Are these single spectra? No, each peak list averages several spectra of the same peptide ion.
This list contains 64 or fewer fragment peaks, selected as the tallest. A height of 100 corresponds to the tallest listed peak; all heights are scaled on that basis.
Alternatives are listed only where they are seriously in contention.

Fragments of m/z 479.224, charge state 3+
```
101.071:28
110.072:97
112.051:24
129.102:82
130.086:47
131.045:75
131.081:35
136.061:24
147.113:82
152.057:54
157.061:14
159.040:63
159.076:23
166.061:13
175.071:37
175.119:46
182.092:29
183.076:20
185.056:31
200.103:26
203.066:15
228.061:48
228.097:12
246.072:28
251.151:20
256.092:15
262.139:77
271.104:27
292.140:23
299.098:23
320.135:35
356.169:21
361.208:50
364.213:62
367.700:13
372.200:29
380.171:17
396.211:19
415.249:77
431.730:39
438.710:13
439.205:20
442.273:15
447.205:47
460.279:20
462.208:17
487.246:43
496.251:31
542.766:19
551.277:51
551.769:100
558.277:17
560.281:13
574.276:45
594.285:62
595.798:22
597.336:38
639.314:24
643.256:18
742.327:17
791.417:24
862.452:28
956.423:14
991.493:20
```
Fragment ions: [(147.113, "y1 +K"), (262.139, "y2 +D"), (361.208, "y3 +V"), (460.279, "y4 +V"), (597.336, "y5 +H"), (367.700, "y6++ +H"), (791.417, "y7 +G"), (396.211, "y7++"), (862.452, "y8 +A"), (431.730, "y8++"), (991.493, "y9 +E"), (496.251, "y9++"), (560.281, "y10++ +Q"), (595.798, "y11++ +A"), (639.314, "y12++ +S"), (159.040, "b1 +[Carbamyl]-D"), (246.072, "b2 +S"), (129.102, "y1-H2O"), (130.086, "y1-NH3"), (487.246, "y9-H2O++"), (551.277, "y10-H2O++"), (551.769, "y10-NH3++"), (228.061, "b2-H2O"), (299.098, "b3-H2O"), (131.045, "a1"), (131.081, "int(SA-CO)"), (159.076, "int(SA)"), (200.103, "int(AQ)"), (101.071, "Imm-Q"), (110.072, "Imm-H")]
Proposed peptide: [Carbamyl]-DSAQEAGHHVVDK, probability 99%
Modifications: carbamylation on the N-terminus
Elemental formula: C58H90N20O23
Matched intensity: 57%
Backbone bonds with an ion: 12 of 12
Taxon: Escherichia coli

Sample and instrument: organism=Escherichia coli. Which fragmentation method? HCD.